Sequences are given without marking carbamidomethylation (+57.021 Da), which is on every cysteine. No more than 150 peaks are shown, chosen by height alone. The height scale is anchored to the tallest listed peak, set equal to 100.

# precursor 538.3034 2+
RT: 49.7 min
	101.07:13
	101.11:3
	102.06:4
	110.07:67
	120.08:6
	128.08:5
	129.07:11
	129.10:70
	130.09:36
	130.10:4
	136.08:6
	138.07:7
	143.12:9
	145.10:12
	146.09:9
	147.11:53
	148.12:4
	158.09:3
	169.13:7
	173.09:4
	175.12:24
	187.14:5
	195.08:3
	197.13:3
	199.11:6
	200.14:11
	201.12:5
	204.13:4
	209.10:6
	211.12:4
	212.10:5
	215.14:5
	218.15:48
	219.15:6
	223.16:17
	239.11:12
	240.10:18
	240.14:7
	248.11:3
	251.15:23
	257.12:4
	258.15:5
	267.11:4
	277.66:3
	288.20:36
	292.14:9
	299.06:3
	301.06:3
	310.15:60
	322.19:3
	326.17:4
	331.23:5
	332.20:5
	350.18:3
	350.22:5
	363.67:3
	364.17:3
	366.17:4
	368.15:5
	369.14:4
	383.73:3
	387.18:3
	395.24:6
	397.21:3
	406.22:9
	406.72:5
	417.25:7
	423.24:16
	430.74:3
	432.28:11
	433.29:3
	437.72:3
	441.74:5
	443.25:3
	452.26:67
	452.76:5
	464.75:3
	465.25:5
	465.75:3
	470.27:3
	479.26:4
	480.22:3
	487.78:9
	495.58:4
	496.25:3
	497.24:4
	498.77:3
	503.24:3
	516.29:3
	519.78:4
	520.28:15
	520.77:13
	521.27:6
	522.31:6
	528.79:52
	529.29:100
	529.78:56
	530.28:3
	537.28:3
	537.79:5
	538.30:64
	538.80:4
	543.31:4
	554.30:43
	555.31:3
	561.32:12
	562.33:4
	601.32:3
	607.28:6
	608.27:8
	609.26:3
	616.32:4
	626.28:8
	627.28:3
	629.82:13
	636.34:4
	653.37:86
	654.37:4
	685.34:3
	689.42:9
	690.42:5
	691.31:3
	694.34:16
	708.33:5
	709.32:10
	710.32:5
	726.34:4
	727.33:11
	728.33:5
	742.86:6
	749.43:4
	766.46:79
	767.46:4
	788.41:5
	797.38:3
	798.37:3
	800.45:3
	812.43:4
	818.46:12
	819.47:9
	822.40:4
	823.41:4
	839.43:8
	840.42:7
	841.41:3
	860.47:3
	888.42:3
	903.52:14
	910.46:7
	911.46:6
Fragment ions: 175.12 y1 +R | 288.20 y2 +L | 417.25 y3 +E | 554.30 y4 +H | 277.66 y4 2+ | 653.37 y5 +V | 766.46 y6 +L | 383.73 y6 2+ | 903.52 y7 +H | 452.26 y7 2+ | 487.78 y8 2+ +A | 173.09 b2 +TA | 310.15 b3 +H | 423.24 b4 +L | 522.31 b5 +V | 788.41 b7 +HE | 158.09 y1-NH3 | 636.34 y5-NH3 | 749.43 y6-NH3 | 443.25 y7-H2O 2+ | 292.14 b3-H2O | 145.10 a2 | 395.24 a4 | 538.30 p 2+ | 322.19 int(AHL) | 350.22 int(HLV) | 366.17 int(VHE) | 479.26 int(LVHE) | 102.06 immonium E | 110.07 immonium H | 452.76 y7 2+ 13C | 538.80 p 2+ 13C | 555.31 y4 13C | 767.46 y6 13C
Plausible peptides:
#1 TAHLVHELR, probability 0.99
Elemental formula: C47H78N16O13 | Calculated mass: 1074.5934 Da | Error: -1.1 ppm | Matched intensity: 39% | Bond coverage: 8 of 8 | Protein's organism: Mus musculus | Observed mass: 1074.592 Da | Cleavage: one end was not made by the enzyme | Residues the ladder does not order: none

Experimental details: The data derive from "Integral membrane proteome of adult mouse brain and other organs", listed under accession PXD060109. The sample originates from Mus musculus. The sample: genotype: wild type; material: heart; extract: integral membrane fraction (carbonate-extracted); time: adult. enzyme=trypsin.